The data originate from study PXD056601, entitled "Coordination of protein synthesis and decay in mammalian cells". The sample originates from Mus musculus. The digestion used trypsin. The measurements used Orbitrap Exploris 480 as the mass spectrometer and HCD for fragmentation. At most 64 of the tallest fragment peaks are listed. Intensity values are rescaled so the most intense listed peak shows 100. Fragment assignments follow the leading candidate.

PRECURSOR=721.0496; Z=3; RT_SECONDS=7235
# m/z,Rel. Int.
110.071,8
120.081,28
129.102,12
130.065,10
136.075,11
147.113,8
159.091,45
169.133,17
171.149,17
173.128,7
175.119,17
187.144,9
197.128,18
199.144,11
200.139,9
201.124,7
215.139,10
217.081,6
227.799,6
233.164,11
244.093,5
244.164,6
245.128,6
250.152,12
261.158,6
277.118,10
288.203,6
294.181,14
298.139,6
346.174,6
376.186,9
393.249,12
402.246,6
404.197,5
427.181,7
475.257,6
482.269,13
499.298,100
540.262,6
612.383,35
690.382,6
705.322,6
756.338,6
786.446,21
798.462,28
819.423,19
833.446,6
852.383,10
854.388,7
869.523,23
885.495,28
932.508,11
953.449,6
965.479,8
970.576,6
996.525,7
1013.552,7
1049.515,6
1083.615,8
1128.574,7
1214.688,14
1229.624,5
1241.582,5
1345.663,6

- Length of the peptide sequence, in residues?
  It contains 20 residues.

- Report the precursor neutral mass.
  Using (m/z − 1.00728) × 3, the mass is 2160.127 Da.

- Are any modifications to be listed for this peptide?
  Negative.

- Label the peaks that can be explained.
  175.12 [y1] | 402.25 [y4] | 499.30 [y5] | 250.15 [y5++] | 612.38 [y6] | 798.46 [y7] | 885.50 [y8] | 1013.55 [y9] | 1128.57 [y10] | 1229.62 [y11] | 197.13 [b2] | 294.18 [b3] | 393.25 [b4] | 690.38 [b7] | 819.42 [b8] | 932.51 [b9] | 482.27 [y5-NH3] | 996.53 [y9-NH3] | 1345.66 [b13-H2O] | 169.13 [a2] | 187.14 [internal LT-CO] | 215.14 [internal LT] | 217.08 [internal TD] | 244.09 [internal DQ] | 298.14 [internal PEA] | 427.18 [internal PEAE] | 540.26 [internal PEAEL] | 159.09 [immonium W]

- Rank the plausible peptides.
  VPPVPEAELTDQSWLPAGVR
Certainty: 0.99

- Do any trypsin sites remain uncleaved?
  Count: 0.